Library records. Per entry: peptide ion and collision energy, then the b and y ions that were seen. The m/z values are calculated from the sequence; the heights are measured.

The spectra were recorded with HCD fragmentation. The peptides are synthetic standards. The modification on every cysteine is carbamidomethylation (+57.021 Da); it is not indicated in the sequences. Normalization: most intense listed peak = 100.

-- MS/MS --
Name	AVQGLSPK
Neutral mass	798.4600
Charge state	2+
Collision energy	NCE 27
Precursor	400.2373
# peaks
[147.1128,21][y1] [171.1128,64][b2]
[244.1656,97][y2] [299.1714,16][b3]
[315.1845,22][y6^2] [331.1976,37][y3]
[356.1928,8][b4] [364.7187,11][y7^2]
[444.2816,8][y4] [501.3031,97][y5]
[629.3617,100][y6] [728.4301,6][y7]

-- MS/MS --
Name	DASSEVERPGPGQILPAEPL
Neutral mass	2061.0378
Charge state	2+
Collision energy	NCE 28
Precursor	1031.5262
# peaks
[132.1019,6][y1] [187.0713,1][b2]
[229.1547,100][y2] [274.1034,2][b3]
[358.1973,7][y3] [490.1780,4][b5]
[526.2871,69][y5] [589.2464,3][b6]
[639.3712,13][y6] [655.8022,9][b13^2]
[712.3442,14][b14^2] [718.2890,2][b7]
[768.8863,11][b15^2] [817.4127,2][b16^2]
[852.9312,2][b17^2] [874.3901,40][b8]
[917.4525,8][b18^2] [1028.4644,3][b10]
[1034.5880,1][y10] [1188.6624,11][y12]
[1310.5972,3][b13] [1344.7634,2][y13]
[1423.6812,8][b14] [1473.8060,1][y14]
[1536.7653,21][b15]

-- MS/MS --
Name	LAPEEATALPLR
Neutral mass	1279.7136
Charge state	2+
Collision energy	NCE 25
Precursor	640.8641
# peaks
[185.1284,2][b2] [385.2558,6][y3]
[498.3398,4][y4] [548.8035,100][y10^2]
[569.3770,4][y5] [584.3220,4][y11^2]
[670.4246,5][y6] [712.3512,2][b7]
[741.4617,5][y7] [870.5043,7][y8]
[999.5469,3][y9] [1096.5997,5][y10]

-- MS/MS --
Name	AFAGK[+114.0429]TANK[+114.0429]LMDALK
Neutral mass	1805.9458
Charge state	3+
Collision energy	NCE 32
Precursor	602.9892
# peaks
[147.1128,43][y1] [219.1128,100][b2]
[260.1969,17][y2] [290.1499,9][b3]
[331.2340,35][y3] [347.1714,2][b4]
[446.2609,31][y4] [466.7653,6][y7^2]
[523.7868,5][y8^2] [559.2911,4][b9^2]
[577.3014,52][y5] [589.3093,5][b5]
[609.8292,9][y10^2] [690.3855,59][y6]
[730.8981,29][y11^2] [759.4089,46][y12^2]
[794.9274,72][y13^2] [868.4616,8][y14^2]
[932.5234,23][y7] [1046.5663,27][y8]
[1117.5748,34][b9] [1218.6511,45][y10]

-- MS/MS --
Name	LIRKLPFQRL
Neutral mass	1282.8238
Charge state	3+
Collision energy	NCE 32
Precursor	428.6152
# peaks
[132.1019,6][y1] [227.1754,2][b2]
[256.1894,2][b4^2] [288.2030,4][y2]
[312.7314,42][b5^2] [330.6950,42][y5^2]
[361.2578,5][b6^2] [383.2765,9][b3]
[416.2616,37][y3] [434.7920,1][b7^2]
[511.3715,62][b4] [529.3351,21][y8^2]
[563.3300,72][y4] [585.8771,31][y9^2]
[624.4556,27][b5] [660.3828,100][y5]
[773.4669,3][y6] [901.5618,2][y7]

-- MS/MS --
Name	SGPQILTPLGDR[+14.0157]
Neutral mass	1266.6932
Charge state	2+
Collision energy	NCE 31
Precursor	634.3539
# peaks
[189.1346,10][y1] [242.1135,3][b3]
[361.1830,2][y3] [370.1721,25][b4]
[483.2562,19][b5] [562.3271,20][y10^2]
[571.3198,49][y5] [596.3402,5][b6]
[672.3675,59][y6] [697.3879,3][b7]
[785.4516,100][y7] [898.5356,38][y8]
[1026.5942,8][y9]

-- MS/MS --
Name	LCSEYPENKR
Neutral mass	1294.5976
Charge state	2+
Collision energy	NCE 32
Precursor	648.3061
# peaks
[175.1190,11][y1] [274.1220,29][b2]
[303.2139,3][y2] [322.1797,4][y5^2]
[361.1540,6][b3] [403.7114,5][y6^2]
[417.2568,7][y3] [468.2327,1][y7^2]
[490.1966,6][b4] [511.7487,7][y8^2]
[546.2994,4][y4] [591.7640,25][y9^2]
[643.3522,92][y5] [806.4155,46][y6]
[935.4581,21][y7] [1022.4902,100][y8]
[1182.5208,10][y9]

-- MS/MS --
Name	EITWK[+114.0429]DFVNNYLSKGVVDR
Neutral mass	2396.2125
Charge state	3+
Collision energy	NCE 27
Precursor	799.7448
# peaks
[175.1190,24][y1] [243.1339,17][b2]
[344.1816,9][b3] [437.2613,7][y8^2]
[518.7929,7][y9^2] [545.3042,33][y5]
[632.8359,24][y11^2] [673.3992,10][y6]
[682.3701,11][y12^2] [755.9042,24][y13^2]
[760.4312,29][y7] [813.4177,100][y14^2]
[873.5153,28][y8] [934.4867,85][y15^2]
[1027.5264,38][y16^2] [1036.5786,10][y9]
[1078.0502,64][y17^2] [1264.6644,7][y11]

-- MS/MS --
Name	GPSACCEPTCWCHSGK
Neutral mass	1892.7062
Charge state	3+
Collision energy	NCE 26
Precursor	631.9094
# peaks
[147.1128,2][y1] [155.0815,24][b2]
[204.1343,5][y2] [242.1135,17][b3]
[291.1663,9][y3] [313.1506,8][b4]
[387.6712,4][y6^2] [428.2252,9][y4]
[467.6866,7][y7^2] [473.1813,3][b5]
[566.7368,33][y9^2] [588.2559,14][y5]
[633.2119,4][b6] [711.2734,31][y11^2]
[762.2545,14][b7] [774.3351,18][y6]
[791.2887,65][y12^2] [802.2809,1][b13^2]
[826.8073,46][y13^2] [870.3233,100][y14^2]
[934.3658,17][y7] [960.3550,3][b9]
[1035.4135,5][y8] [1120.3856,3][b10]
[1132.4663,25][y9] [1261.5089,3][y10]
[1421.5396,1][y11]

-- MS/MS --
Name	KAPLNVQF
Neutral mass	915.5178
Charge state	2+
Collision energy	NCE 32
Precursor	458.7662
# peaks
[166.0863,100][y1] [200.1394,12][b2]
[262.6632,6][b5^2] [294.1448,9][y2]
[297.1921,11][b3] [312.1974,3][b6^2]
[410.2762,21][b4] [524.3191,71][b5]
[623.3875,27][b6] [717.3930,4][y6]
[751.4461,11][b7]

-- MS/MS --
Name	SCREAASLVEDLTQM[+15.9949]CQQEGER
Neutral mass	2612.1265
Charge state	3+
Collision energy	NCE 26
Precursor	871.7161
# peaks
[175.1190,60][y1] [361.1830,93][y3]
[487.7398,40][b9^2] [490.2256,40][y4]
[552.2611,33][b10^2] [591.2373,20][y9^2]
[609.7746,73][b11^2] [618.2842,53][y5]
[641.7612,20][y10^2] [675.2879,33][b6]
[716.8405,40][b13^2] [746.3428,33][y6]
[762.3199,27][b7] [854.3875,27][b15^2]
[875.4040,73][b8] [906.3734,67][y7]
[974.4724,47][b9] [1053.4088,100][y8]
[1103.5150,40][b10] [1181.4674,53][y9]
[1218.5419,73][b11] [1282.5150,67][y10]
[1331.6260,40][b12] [1432.6737,40][b13]
[1560.7323,20][b14]

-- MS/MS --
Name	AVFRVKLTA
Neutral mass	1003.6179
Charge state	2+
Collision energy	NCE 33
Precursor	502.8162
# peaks
[171.1128,26][b2] [191.1026,79][y2]
[304.1867,4][y3] [351.2265,2][b6^2]
[407.7685,43][b7^2] [417.7634,4][y7^2]
[432.2816,3][y4] [458.2924,27][b8^2]
[467.2976,30][y8^2] [474.2823,23][b4]
[531.3501,22][y5] [573.3508,14][b5]
[687.4512,7][y6] [701.4457,100][b6]
[814.5298,58][b7] [834.5196,50][y7]
[933.5880,6][y8]

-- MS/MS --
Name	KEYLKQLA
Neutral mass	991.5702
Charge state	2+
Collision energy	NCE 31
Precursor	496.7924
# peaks
[203.1390,85][y2] [258.1448,45][b2]
[331.1976,20][y3] [331.6972,10][b5^2]
[395.7265,25][b6^2] [421.2082,20][b3]
[452.2686,40][b7^2] [459.2926,55][y4]
[534.2922,95][b4] [572.3766,25][y5]
[662.3872,100][b5] [735.4399,50][y6]
[790.4457,45][b6] [864.4825,35][y7]

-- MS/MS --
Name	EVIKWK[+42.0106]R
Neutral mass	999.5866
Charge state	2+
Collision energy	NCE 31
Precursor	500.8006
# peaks
[175.1190,13][y1] [229.1183,40][b2]
[330.2030,36][y4^2] [342.2024,3][b3]
[345.2245,15][y2] [386.7451,42][y5^2]
[436.2793,12][y6^2] [531.3038,100][y3]
[656.3766,2][b5] [659.3987,87][y4]
[772.4828,58][y5] [826.4822,2][b6]
[871.5512,1][y6]